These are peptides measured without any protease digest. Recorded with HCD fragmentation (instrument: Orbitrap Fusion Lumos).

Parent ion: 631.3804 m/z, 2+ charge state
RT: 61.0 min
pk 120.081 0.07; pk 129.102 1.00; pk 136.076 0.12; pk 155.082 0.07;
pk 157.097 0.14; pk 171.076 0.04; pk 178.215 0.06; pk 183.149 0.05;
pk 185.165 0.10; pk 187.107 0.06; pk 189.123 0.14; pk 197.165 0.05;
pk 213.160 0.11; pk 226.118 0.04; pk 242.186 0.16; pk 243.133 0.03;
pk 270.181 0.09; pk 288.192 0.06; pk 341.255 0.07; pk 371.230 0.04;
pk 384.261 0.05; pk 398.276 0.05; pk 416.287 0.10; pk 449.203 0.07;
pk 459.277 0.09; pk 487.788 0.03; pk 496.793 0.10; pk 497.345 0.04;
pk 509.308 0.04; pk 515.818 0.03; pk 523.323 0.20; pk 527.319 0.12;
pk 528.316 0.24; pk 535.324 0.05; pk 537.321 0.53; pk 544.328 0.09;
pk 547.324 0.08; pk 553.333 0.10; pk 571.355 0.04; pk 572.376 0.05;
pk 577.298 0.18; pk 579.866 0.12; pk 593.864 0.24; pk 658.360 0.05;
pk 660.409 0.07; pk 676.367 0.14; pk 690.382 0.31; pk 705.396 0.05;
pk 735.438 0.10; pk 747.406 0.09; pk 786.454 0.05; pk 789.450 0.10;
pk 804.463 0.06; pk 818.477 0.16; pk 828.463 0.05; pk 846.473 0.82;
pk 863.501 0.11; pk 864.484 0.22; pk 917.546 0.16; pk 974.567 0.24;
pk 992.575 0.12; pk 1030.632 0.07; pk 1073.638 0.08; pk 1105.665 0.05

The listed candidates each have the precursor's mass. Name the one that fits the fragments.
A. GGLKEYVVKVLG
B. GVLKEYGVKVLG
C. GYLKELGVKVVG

B fits best.

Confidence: very strong
Fragment ions: a2+ at 129.10 | immonium Y at 136.08 | b2+ at 157.10 | VL-CO internal at 185.17 | y2+ at 189.12 | VL internal at 213.16 | a3+ at 242.19 | b3+ at 270.18 | y3+ at 288.19 | VLK internal at 341.26 | LKE internal at 371.23 | GVKV internal at 384.26 | b4+ at 398.28 | y4+ at 416.29 | EYGV internal at 449.20 | b9++ at 487.79 | y9++ at 496.79 | b5-H2O+ at 509.31 | b5+ at 527.32 | b10-H2O++ at 528.32 | b10++ at 537.32 | y10-H2O++ at 544.33 | y10++ at 553.33 | y6+ at 572.38 | b11++ at 593.86 | b6+ at 690.38 | y7+ at 735.44 | b7+ at 747.41 | a8+ at 818.48 | b8-H2O+ at 828.46 | b8+ at 846.47 | y8+ at 864.48 | b9+ at 974.57 | y9+ at 992.58 | b10+ at 1073.64 | y10+ at 1105.67